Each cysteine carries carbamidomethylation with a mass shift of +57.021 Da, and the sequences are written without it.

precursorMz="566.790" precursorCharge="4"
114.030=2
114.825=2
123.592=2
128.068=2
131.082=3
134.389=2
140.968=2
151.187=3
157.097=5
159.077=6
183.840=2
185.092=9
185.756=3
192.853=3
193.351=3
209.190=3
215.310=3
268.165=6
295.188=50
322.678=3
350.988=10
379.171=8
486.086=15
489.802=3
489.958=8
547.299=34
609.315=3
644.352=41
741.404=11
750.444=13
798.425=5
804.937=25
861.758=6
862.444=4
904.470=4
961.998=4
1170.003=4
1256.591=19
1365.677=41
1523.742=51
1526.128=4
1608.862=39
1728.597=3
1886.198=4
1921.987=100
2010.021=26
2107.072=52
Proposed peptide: no reliable match

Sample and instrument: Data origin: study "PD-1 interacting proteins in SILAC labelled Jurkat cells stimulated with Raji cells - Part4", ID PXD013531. Species: Homo sapiens. Conditions of this sample: strain: Jurkat T cells with heavy-labelled Raji B cells; material: PD-1-OST affinity-purified complexes from cell lysate; extract: Strep-Tactin affinity purification. Protease: trypsin. Measured on Orbitrap Fusion Lumos. The software merged each recognised isotope cluster into one peak at charge 1.